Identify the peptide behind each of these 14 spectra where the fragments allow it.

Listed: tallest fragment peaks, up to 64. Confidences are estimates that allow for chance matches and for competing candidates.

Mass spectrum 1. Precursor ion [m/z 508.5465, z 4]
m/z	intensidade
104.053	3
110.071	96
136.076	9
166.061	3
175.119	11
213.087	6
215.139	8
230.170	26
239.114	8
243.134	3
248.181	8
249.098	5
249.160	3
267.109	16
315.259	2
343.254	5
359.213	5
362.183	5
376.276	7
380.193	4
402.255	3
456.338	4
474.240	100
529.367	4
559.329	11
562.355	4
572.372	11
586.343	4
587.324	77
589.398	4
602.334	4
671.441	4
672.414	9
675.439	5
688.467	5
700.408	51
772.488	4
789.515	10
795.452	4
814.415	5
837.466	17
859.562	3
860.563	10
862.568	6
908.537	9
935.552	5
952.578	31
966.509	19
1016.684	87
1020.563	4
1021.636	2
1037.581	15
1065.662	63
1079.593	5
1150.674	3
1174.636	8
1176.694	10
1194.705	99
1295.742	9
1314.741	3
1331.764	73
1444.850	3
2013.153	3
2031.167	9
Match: [+229.1629]-EDLIHEIYTVGK[+229.1629]R, almost certain
Chemical formula: C86[13C]8H153N21[15N]2O26
Explained intensity: 78%
From protein: Large ribosomal subunit protein uL30 (RPL7, P18124)
Protein's organism: Homo sapiens
Assigned peaks: 110.07 = imm. H; 136.08 = imm. Y; 175.12 = y1+; 215.14 = internal-EI-CO; 230.17 = tag ion; 239.11 = internal-HE-CO; 243.13 = internal-EI; 249.10 = internal-HE-H2O; 267.11 = internal-HE; 359.21 = b1+; 362.18 = internal-IHE-H2O; 380.19 = internal-IHE; 474.24 = b2+; 559.33 = a3+; 572.37 = y3-NH3+; 587.32 = b3+; 589.40 = y3+; 671.44 = y4-NH3+; 672.41 = a4+; 688.47 = y4+; 700.41 = b4+; 772.49 = y5-NH3+; 789.52 = y5+; 837.47 = b5+; 935.55 = y6-NH3+; 952.58 = y6+; 966.51 = b6+; 1065.66 = y7+; 1079.59 = b7+; 1176.69 = y8-H2O+; 1194.71 = y8+; 1314.74 = y9-NH3+; 1331.76 = y9+; 1444.85 = y10+; 2031.17 = precursor+

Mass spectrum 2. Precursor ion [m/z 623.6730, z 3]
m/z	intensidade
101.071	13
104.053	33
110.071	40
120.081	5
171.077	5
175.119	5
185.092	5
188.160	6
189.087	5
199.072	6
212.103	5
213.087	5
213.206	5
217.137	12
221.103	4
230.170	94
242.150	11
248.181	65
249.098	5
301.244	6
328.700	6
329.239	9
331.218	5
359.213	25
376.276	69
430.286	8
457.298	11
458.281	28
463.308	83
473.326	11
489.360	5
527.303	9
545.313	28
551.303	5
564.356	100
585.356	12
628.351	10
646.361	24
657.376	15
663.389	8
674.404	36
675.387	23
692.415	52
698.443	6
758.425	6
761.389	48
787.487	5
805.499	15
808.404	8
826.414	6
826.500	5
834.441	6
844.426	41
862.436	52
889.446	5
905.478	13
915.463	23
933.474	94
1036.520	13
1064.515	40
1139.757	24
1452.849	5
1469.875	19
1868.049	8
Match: [+229.1629]-EVSTN[+0.9840]TAMIQTSK[+229.1629], almost certain
Chemical formula: C73[13C]8H139N17[15N]2O28S
Explained intensity: 74%
From protein: Keratin, type I cytoskeletal 13 (KRT13, P13646)
Protein's organism: Homo sapiens
Assigned peaks: 101.07 = imm. Q; 104.05 = imm. M; 171.08 = internal-ST-H2O; 189.09 = internal-ST; 230.17 = tag ion; 242.15 = internal-IQ; 331.22 = a1+; 359.21 = b1+; 376.28 = y1+; 430.29 = a2+; 458.28 = b2+; 463.31 = y2+; 527.30 = b3-H2O+; 545.31 = b3+; 564.36 = y3+; 628.35 = b4-H2O+; 646.36 = b4+; 674.40 = y4-H2O+; 675.39 = y4-NH3+; 692.42 = y4+; 761.39 = b5+; 787.49 = y5-H2O+; 805.50 = y5+; 834.44 = a6+; 844.43 = b6-H2O+; 862.44 = b6+; 905.48 = a7+; 915.46 = b7-H2O+; 933.47 = b7+; 1036.52 = a8+; 1064.52 = b8+

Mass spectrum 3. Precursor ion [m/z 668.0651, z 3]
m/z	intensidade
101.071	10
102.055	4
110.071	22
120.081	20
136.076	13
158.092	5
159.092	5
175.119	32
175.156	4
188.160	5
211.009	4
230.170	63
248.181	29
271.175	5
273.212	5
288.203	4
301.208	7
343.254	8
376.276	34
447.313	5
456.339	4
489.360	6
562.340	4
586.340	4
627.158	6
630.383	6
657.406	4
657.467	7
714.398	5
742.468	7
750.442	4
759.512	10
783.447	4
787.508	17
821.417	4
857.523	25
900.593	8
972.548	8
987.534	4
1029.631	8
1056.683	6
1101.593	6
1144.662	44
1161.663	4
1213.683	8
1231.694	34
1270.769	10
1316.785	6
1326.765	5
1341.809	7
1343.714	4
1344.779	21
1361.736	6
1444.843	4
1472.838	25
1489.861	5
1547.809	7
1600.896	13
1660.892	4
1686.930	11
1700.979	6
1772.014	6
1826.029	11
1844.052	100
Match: [+229.1629]-AK[+229.1629]ELEDSLQQLLR as its M+1 isotope, almost certain
Chemical formula: C82[13C]8H155N21[15N]2O27
Explained intensity: 50%
From protein: Nesprin-2 (SYNE2, Q8WXH0)
Protein's organism: Homo sapiens
Assigned peaks: 101.07 = imm. Q; 102.06 = imm. E; 158.09 = y1-NH3+; 175.12 = y1+; 230.17 = tag ion; 271.18 = y2-NH3+; 273.21 = a1+; 288.20 = y2+; 301.21 = b1+; 657.41 = y5+; 759.51 = a3+; 787.51 = b3+; 857.52 = y7+; 900.59 = b4+; 972.55 = y8+; 1029.63 = b5+; 1101.59 = y9+; 1144.66 = b6+; 1213.68 = b7-H2O+; 1231.69 = b7+; 1316.79 = a8+; 1326.77 = b8-H2O+; 1343.71 = y11+; 1344.78 = b8+; 1444.84 = a9+; 1472.84 = b9+; 1600.90 = b10+; 1700.98 = y12+

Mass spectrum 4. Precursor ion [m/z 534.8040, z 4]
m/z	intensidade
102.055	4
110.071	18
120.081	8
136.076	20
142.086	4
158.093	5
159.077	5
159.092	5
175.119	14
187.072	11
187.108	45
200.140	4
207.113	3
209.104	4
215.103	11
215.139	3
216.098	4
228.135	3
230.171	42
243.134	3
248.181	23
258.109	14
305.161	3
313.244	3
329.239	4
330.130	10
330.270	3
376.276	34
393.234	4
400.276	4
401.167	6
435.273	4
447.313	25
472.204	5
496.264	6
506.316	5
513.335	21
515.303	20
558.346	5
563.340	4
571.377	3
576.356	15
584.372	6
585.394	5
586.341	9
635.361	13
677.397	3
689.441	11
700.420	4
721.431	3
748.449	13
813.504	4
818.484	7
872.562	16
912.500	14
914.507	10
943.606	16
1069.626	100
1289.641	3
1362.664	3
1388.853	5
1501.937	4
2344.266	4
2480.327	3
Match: DVDAAYLNK[+229.1629]VELEAK[+229.1629], almost certain
Chemical formula: C90[13C]8H160N20[15N]2O30
Explained intensity: 40%
From protein: Keratin, type II cytoskeletal 4 (KRT4, P19013)
Protein's organism: Homo sapiens
Assigned peaks: 102.06 = imm. E; 136.08 = imm. Y; 187.11 = a2+; 215.10 = b2+; 230.17 = tag ion; 258.11 = internal-DAA; 330.13 = b3+; 376.28 = y1+; 401.17 = b4+; 447.31 = y2+; 472.20 = b5+; 558.35 = y3-H2O+; 571.38 = internal-NK[+229.1629]V; 576.36 = y3+; 585.39 = internal-LNK[+229.1629]; 689.44 = y4+; 700.42 = internal-NK[+229.1629]VE; 818.48 = y5+; 1388.85 = y8+; 1501.94 = y9+

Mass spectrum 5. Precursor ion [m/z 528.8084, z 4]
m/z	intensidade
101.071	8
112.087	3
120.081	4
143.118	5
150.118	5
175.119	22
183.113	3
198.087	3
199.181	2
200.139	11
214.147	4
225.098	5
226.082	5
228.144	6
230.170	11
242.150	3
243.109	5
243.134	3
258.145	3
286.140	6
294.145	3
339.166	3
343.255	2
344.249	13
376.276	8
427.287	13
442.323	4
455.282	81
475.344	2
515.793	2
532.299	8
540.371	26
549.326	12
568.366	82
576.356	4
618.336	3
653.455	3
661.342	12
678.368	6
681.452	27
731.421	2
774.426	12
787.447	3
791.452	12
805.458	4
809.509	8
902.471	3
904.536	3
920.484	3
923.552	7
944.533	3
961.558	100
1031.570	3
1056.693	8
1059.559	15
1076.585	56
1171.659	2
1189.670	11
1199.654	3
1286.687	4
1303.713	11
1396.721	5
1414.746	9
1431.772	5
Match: [+229.1629]-PQLLQNIN[+0.9840]GIIEAFRR, almost certain
Chemical formula: C92[13C]4H159N26[15N]O26
Explained intensity: 82%
From protein: Cornulin (CRNN, Q9UBG3)
Protein's organism: Homo sapiens
Assigned peaks: 101.07 = imm. Q; 112.09 = imm. R-NH3; 120.08 = imm. F; 175.12 = y1+; 230.17 = tag ion; 242.15 = internal-QL; 243.11 = internal-QN; 243.13 = internal-IE; 286.14 = internal-IN[+0.9840]G; 427.29 = a2+; 455.28 = b2+; 532.30 = y4-NH3+; 540.37 = a3+; 549.33 = y4+; 568.37 = b3+; 653.46 = a4+; 661.34 = y5-NH3+; 678.37 = y5+; 681.45 = b4+; 774.43 = y6-NH3+; 791.45 = y6+; 809.51 = b5+; 904.54 = y7+; 923.55 = b6+; 944.53 = y8-NH3+; 961.56 = y8+; 1059.56 = y9-NH3+; 1076.59 = y9+; 1171.66 = y10-H2O+; 1189.67 = y10+; 1286.69 = y11-NH3+; 1303.71 = y11+; 1414.75 = y12-NH3+; 1431.77 = y12+

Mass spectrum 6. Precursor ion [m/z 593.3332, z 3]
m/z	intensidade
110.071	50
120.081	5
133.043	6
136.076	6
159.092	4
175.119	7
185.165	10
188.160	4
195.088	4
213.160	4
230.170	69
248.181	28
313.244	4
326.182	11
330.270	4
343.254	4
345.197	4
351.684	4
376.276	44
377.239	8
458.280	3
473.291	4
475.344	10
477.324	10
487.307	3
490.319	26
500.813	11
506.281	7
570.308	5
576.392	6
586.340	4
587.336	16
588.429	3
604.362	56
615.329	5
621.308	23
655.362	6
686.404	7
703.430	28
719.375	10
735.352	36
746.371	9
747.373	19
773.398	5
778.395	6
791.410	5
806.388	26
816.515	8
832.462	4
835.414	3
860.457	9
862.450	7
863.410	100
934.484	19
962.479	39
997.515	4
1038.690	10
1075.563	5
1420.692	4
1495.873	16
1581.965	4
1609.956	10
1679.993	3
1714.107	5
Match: [+229.1629]-FEDNAGVIVNNK[+229.1629], almost certain
Chemical formula: C73[13C]8H130N18[15N]2O24
Explained intensity: 63%
From protein: Large ribosomal subunit protein uL14 (RPL23, P62829)
Protein's organism: Homo sapiens
Assigned peaks: 120.08 = imm. F; 185.17 = internal-VI-CO; 213.16 = internal-VI; 230.17 = tag ion; 376.28 = y1+; 377.24 = b1+; 473.29 = y2-NH3+; 490.32 = y2+; 506.28 = b2+; 587.34 = precursor-H2O+++; 604.36 = y3+; 621.31 = b3+; 686.40 = y4-NH3+; 703.43 = y4+; 735.35 = b4+; 778.40 = a5+; 806.39 = b5+; 816.52 = y5+; 835.41 = a6+; 863.41 = b6+; 934.48 = a7+; 962.48 = b7+; 1075.56 = b8+

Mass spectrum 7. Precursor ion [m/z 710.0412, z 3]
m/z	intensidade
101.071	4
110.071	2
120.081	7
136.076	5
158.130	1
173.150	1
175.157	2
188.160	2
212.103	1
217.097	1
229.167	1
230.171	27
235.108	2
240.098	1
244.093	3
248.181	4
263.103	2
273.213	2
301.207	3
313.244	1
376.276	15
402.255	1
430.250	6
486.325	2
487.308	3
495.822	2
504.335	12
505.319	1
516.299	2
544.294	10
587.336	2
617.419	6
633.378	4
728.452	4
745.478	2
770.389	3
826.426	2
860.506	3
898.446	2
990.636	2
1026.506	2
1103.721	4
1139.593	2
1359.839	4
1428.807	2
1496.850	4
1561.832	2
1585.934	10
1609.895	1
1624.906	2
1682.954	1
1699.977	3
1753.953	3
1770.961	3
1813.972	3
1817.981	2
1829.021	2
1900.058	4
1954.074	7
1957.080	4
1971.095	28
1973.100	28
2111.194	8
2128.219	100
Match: FDQQK[+229.1629]NDYDQLQK[+229.1629], almost certain
Chemical formula: C88[13C]8H148N22[15N]2O30
Explained intensity: 24%
From protein: Desmoplakin (DSP, P15924)
Protein's organism: Homo sapiens
Assigned peaks: 101.07 = imm. Q; 120.08 = imm. F; 136.08 = imm. Y; 230.17 = tag ion; 235.11 = a2+; 263.10 = b2+; 376.28 = y1+; 486.33 = y2-H2O+; 487.31 = y2-NH3+; 504.34 = y2+; 617.42 = y3+; 728.45 = y4-NH3+; 745.48 = y4+; 860.51 = y5+; 1609.90 = y9+

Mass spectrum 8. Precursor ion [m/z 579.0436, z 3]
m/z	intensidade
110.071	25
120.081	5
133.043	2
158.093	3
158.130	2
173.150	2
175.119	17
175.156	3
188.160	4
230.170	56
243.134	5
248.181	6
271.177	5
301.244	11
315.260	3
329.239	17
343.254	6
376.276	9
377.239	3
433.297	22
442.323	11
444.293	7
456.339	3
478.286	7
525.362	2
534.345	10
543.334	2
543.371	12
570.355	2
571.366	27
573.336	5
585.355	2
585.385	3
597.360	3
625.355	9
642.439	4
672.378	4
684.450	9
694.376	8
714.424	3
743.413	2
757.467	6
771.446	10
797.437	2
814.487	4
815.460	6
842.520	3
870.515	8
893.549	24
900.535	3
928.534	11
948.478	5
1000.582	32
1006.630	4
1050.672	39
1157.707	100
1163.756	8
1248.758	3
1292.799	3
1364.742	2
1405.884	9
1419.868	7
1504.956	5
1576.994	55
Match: [+229.1629]-VLEIPYK[+229.1629]GK[+229.1629] as its M+1 isotope, almost certain
Chemical formula: C74[13C]12H143N14[15N]3O19
Explained intensity: 34%
Assigned peaks: 230.17 = tag ion; 301.24 = a1+; 329.24 = b1+; 376.28 = y1+; 433.30 = y2+; 442.32 = b2+; 543.37 = a3+; 571.37 = b3+; 684.45 = b4+; 1050.67 = y5+; 1163.76 = y6+; 1292.80 = y7+; 1405.88 = y8+

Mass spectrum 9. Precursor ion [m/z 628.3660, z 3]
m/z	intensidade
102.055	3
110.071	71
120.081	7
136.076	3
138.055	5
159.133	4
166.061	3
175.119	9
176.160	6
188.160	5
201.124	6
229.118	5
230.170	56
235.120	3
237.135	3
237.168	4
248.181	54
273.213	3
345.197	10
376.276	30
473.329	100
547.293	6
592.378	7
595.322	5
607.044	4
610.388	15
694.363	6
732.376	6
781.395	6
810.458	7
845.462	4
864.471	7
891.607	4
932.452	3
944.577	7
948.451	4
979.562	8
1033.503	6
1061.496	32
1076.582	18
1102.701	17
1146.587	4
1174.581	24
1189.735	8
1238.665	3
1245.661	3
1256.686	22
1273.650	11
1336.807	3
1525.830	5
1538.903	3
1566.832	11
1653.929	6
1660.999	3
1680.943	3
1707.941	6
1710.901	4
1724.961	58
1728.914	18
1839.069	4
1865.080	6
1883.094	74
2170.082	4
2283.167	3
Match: [+229.1629]-DTTFSPNTGK[+229.1629]K[+229.1629], more likely than not
Assigned peaks: 120.08 = imm. F; 230.17 = tag ion; 345.20 = b1+; 376.28 = y1+; 547.29 = b3+; 694.36 = b4+; 781.40 = b5+; 891.61 = y4+; 1102.70 = y6+; 1189.74 = y7+; 1336.81 = y8+; 1538.90 = y10+; 1883.09 = precursor+

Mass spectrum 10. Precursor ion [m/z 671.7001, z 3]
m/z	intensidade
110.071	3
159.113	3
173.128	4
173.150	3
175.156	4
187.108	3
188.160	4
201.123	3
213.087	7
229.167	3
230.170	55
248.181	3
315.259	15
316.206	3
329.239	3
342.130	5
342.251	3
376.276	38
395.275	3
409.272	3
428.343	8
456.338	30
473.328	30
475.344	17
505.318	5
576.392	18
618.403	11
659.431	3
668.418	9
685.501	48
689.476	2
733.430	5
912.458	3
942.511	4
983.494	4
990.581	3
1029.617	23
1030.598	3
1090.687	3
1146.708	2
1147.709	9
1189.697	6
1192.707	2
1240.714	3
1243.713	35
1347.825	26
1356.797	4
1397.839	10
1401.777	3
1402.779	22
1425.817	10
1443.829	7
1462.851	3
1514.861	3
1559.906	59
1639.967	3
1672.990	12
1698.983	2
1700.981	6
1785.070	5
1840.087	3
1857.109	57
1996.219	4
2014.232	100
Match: VSLDVNHFAPDELTVK[+229.1629], highly likely
Chemical formula: C88[13C]4H146N21[15N]O28
Explained intensity: 19%
From protein: Heat shock protein beta-1 (HSPB1, P04792)
Protein's organism: Homo sapiens
Assigned peaks: 110.07 = imm. H; 159.11 = a2+; 187.11 = b2+; 230.17 = tag ion; 376.28 = y1+; 475.34 = y2+; 576.39 = y3+; 689.48 = y4+; 912.46 = b8+; 983.49 = b9+; 1030.60 = y7+

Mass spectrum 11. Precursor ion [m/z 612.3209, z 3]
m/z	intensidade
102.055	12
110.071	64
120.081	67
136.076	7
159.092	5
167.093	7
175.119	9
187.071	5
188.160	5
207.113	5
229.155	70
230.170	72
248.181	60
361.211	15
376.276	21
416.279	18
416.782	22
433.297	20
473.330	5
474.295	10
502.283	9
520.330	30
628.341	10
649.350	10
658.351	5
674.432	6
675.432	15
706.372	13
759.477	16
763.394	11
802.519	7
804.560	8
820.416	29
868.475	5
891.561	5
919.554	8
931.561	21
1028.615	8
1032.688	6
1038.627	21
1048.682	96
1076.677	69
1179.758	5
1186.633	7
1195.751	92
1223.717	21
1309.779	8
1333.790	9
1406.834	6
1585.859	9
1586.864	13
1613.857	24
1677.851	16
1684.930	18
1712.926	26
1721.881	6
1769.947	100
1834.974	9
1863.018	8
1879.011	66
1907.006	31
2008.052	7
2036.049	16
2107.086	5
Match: [+229.1629]-GTGGFGGGFGGSFSGK[+229.1629], almost certain
Chemical formula: C77[13C]8H125N19[15N]2O24
Explained intensity: 20%
From protein: Keratin, type II cytoskeletal 4 (KRT4, P19013)
Protein's organism: Homo sapiens
Assigned peaks: 120.08 = imm. F; 230.17 = tag ion; 376.28 = y1+; 433.30 = y2+; 502.28 = b4+; 520.33 = y3+; 649.35 = b5+; 706.37 = b6+; 763.39 = b7+; 820.42 = b8+; 868.48 = y7+

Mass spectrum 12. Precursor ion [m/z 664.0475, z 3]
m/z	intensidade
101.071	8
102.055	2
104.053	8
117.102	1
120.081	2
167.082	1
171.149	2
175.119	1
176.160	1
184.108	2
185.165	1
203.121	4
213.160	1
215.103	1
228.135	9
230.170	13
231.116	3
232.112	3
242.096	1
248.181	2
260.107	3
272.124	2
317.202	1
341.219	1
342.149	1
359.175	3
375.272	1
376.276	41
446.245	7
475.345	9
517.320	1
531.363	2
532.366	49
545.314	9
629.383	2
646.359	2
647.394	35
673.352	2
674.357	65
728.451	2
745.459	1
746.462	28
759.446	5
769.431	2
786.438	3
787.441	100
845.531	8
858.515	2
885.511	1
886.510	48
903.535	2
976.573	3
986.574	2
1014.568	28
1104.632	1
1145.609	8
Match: [+229.1629]-SEVELVQMVVDGVK[+229.1629], almost certain
Chemical formula: C82[13C]8H154N18[15N]2O27S
Explained intensity: 95%
From protein: Creatine kinase B-type (CKB, P12277)
Protein's organism: Homo sapiens
Assigned peaks: 101.07 = imm. Q; 102.06 = imm. E; 104.05 = imm. M; 185.17 = internal-LV-CO; 203.12 = internal-MV-CO; 213.16 = internal-LV; 215.10 = internal-VD; 228.14 = internal-VQ; 230.17 = tag ion; 231.12 = internal-MV; 232.11 = internal-QM-CO; 260.11 = internal-QM; 272.12 = internal-VDG; 317.20 = b1+; 341.22 = internal-LVQ; 359.18 = internal-VQM; 376.28 = y1+; 446.25 = b2+; 475.35 = y2+; 517.32 = a3+; 532.37 = y3+; 545.31 = b3+; 629.38 = y4-H2O+; 646.36 = a4+; 647.39 = y4+; 674.36 = b4+; 728.45 = y5-H2O+; 746.46 = y5+; 759.45 = a5+; 769.43 = b5-H2O+; 787.44 = b5+; 845.53 = y6+; 858.52 = a6+; 886.51 = b6+; 976.57 = y7+; 986.57 = a7+; 1014.57 = b7+; 1104.63 = y8+; 1145.61 = b8+

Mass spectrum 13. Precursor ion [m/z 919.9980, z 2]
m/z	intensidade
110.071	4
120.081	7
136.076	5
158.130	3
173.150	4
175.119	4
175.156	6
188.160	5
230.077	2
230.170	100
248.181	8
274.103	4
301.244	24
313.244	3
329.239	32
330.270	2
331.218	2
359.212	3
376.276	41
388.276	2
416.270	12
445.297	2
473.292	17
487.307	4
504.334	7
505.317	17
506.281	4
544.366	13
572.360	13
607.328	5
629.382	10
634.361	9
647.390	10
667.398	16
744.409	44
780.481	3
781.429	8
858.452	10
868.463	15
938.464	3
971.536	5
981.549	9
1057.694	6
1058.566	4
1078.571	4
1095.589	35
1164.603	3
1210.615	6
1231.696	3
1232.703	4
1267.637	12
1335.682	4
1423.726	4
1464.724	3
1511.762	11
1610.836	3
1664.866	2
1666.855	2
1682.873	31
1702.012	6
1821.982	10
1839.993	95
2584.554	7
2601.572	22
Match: [+229.1629]-VSGVGN[+0.9840]NISFEEK[+229.1629], almost certain
Chemical formula: C75[13C]8H133N17[15N]2O27
Explained intensity: 60%
From protein: Alpha-2-macroglobulin-like protein 1 (A2ML1, A8K2U0)
Protein's organism: Homo sapiens
Assigned peaks: 120.08 = imm. F; 230.08 = internal-N[+0.9840]N; 230.17 = tag ion; 301.24 = a1+; 329.24 = b1+; 376.28 = y1+; 388.28 = a2+; 416.27 = b2+; 445.30 = a3+; 473.29 = b3+; 487.31 = y2-H2O+; 505.32 = y2+; 544.37 = a4+; 572.36 = b4+; 629.38 = b5+; 634.36 = y3+; 744.41 = b6+; 781.43 = y4+; 858.45 = b7+; 868.46 = y5+; 971.54 = b8+; 981.55 = y6+; 1058.57 = b9+; 1078.57 = y7-NH3+; 1095.59 = y7+; 1210.62 = y8+; 1267.64 = y9+; 1423.73 = y11+

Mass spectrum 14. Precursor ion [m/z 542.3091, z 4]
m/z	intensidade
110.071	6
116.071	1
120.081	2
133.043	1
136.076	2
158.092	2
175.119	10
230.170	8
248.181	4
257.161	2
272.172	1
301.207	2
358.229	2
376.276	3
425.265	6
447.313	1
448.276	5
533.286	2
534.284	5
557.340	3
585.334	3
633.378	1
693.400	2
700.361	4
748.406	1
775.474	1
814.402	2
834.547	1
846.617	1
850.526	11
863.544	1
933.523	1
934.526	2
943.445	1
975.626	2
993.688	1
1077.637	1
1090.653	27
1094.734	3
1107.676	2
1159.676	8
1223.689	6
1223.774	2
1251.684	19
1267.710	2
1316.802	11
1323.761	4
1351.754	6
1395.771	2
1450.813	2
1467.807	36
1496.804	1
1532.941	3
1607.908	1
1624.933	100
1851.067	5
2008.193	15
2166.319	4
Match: [+229.1629]-AFHDNEETFLK[+229.1629]K[+229.1629], highly likely
Chemical formula: C91[13C]12H159N20[15N]3O27
Explained intensity: 13%
From protein: Albumin (ALB, P02768)
Protein's organism: Homo sapiens
Assigned peaks: 110.07 = imm. H; 120.08 = imm. F; 230.17 = tag ion; 301.21 = b1+; 376.28 = y1+; 448.28 = b2+; 557.34 = a3+; 585.33 = b3+; 700.36 = b4+; 814.40 = b5+; 846.62 = y3+; 943.45 = b6+; 993.69 = y4+; 1094.73 = y5+; 1223.77 = y6+

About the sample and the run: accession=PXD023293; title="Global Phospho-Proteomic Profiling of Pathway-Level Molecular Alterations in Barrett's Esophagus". Biological source: Homo sapiens. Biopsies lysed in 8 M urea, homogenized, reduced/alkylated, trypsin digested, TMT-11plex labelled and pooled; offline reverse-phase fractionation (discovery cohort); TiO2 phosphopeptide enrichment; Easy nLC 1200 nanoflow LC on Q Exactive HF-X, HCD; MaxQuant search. Digestion: trypsin. Recorded on Q Exactive HF-X. Processing: isotope clusters collapsed and converted to charge 1; other peaks left as measured.